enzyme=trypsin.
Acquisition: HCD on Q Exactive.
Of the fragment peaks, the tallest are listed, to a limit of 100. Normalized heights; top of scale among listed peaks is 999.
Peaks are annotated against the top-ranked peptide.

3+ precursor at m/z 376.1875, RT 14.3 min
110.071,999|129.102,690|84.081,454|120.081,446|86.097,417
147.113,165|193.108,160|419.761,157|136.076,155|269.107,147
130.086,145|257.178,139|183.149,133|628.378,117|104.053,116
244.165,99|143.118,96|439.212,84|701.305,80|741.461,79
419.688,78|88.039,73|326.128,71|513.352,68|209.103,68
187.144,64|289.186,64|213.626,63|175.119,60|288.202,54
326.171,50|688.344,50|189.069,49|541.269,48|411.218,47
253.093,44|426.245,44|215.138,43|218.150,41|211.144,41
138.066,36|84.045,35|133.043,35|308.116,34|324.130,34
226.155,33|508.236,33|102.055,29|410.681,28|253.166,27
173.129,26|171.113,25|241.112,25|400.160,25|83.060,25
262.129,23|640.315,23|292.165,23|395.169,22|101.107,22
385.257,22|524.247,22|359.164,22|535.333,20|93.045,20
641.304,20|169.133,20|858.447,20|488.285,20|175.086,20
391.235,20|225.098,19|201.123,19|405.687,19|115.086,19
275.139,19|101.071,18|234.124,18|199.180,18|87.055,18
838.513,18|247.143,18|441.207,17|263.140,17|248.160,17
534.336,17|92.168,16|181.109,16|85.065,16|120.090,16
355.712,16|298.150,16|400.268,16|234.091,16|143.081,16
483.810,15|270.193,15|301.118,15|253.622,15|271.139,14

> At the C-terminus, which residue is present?
Residue: lysine (K).

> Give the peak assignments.
- y1, 147.113
- y2, 218.150
- y3, 289.186
- y4, 426.245
- y4(2+), 213.626
- y5, 541.269
- y5(2+), 271.139
- y6, 688.344
- y8, 858.447
- b2, 269.107
- b3, 326.128
- b4, 439.212
- b6, 701.305
- b7(2+), 419.688
- y1-H2O, 129.102
- y1-NH3, 130.086
- y2-NH3, 201.123
- y5-NH3, 524.247
- b3-H2O, 308.116
- b7-H2O(2+), 410.681
- a2, 241.112
- a4, 411.218
- int. AA-CO, 115.086
- int. AA, 143.081
- int. GL-CO, 143.118
- int. GL, 171.113
- int. HA-CO, 181.109
- int. MG, 189.069
- int. HA, 209.103
- int. DH-CO, 225.098
- int. DH, 253.093
- int. DHA, 324.130
- int. DHAA, 395.169
- int. FDH, 400.160
- imm K-NH3, 84.081
- imm L/I, 86.097
- imm D, 88.039
- imm K, 101.107
- imm M, 104.053
- imm H, 110.071
- imm F, 120.081

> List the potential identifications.
- HMGLFDHAAK	0.99